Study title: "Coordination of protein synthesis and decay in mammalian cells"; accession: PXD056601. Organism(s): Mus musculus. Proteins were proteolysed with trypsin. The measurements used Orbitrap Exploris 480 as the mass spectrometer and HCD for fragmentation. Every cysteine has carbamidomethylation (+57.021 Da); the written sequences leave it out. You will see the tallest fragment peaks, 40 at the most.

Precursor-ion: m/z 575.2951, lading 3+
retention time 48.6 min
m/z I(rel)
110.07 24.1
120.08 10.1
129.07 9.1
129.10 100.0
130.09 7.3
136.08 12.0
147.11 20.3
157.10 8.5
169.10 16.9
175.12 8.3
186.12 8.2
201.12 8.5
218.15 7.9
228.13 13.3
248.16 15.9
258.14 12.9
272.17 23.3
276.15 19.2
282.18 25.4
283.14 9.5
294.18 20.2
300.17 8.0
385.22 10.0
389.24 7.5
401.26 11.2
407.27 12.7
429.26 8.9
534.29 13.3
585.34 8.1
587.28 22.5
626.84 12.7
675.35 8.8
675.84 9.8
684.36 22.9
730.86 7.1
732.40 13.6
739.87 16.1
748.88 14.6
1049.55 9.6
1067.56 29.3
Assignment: AGVEN(deam)GKPTHFTVHTK
Estimated confidence: almost certain, 99%
Monoisotopic mass: 1722.8689 Da
Mass error: -3.2 ppm
Intensity explained: 63%
Bond coverage: 10 of 15
Organism: Mus musculus
Observed mass: 1722.863 Da
Annotated peaks:
110.07 imm(H)
120.08 imm(F)
129.07 b2
129.10 y1-H2O
130.09 y1-NH3
147.11 y1
157.10 int. GV
186.12 int. GK
201.12 int. TV
228.13 b3
248.16 y2
385.22 y3
534.29 y9^2+
585.34 y5
626.84 y11^2+
675.35 y12-H2O^2+
675.84 y12-NH3^2+
684.36 y12^2+
732.40 y6
739.87 y13-H2O^2+
748.88 y13^2+
1049.55 y9-H2O
1067.56 y9